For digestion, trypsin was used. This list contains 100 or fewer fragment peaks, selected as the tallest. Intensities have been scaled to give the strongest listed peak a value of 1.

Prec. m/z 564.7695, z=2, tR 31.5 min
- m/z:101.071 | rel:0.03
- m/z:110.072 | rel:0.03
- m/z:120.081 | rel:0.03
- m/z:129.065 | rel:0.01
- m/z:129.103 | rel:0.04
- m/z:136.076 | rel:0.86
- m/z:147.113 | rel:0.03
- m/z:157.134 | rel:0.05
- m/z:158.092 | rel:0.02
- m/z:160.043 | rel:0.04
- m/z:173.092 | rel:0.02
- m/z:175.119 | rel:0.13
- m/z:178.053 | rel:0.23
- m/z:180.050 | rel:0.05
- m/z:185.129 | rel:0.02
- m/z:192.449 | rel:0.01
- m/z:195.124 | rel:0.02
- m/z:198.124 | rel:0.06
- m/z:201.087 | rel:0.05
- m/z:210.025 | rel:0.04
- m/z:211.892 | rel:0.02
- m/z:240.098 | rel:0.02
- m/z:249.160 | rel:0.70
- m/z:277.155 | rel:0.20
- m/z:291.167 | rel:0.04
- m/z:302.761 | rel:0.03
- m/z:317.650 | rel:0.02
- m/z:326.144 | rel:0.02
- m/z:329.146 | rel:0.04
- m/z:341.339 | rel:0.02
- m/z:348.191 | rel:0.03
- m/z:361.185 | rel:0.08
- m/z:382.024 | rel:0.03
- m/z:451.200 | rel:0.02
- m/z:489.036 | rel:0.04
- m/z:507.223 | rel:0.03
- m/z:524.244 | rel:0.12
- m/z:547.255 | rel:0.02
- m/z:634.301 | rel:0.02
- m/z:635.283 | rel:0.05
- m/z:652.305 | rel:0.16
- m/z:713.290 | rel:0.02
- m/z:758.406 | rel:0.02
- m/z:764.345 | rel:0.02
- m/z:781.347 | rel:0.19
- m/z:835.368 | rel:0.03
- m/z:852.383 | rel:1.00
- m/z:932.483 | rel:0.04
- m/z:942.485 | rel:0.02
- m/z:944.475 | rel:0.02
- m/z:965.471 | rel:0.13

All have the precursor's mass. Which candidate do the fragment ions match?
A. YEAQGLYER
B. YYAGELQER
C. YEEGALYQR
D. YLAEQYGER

Answer: D

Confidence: very strong
Fragment annotation: [(101.07, "Imm-Q"), (136.08, "Imm-Y"), (157.13, "LA-CO internal"), (158.09, "y1-NH3+"), (173.09, "AE-CO internal"), (175.12, "y1+"), (185.13, "LA internal"), (201.09, "AE internal"), (249.16, "a2+"), (277.16, "b2+"), (317.65, "y5-H2O++"), (329.15, "AEQ internal"), (348.19, "b3+"), (361.19, "y3+"), (507.22, "y4-NH3+"), (524.24, "y4+"), (635.28, "y5-NH3+"), (652.31, "y5+"), (781.35, "y6+"), (852.38, "y7+"), (965.47, "y8+")]